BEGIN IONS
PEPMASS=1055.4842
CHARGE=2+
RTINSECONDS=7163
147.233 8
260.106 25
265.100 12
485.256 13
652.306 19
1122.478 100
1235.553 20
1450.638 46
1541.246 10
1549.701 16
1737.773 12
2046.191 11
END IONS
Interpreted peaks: 1122.48 y10, 1450.64 y13, 260.11 b3, 1235.55 y11, 652.31 y6, 1549.70 y14, 1737.77 y16
Likeliest peptide: GMALGMVSQLPEEDATSMSR
Reliability: 90%
Modified residues: none
Molecular formula: C85H144N24O32S3
Calculated mass: 2108.9541 Da
Precursor error: -0.1 ppm
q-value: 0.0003

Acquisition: Material from Chlamydomonas reinhardtii was analysed. The digest was prepared with trypsin. Note that the instrument was Q Exactive.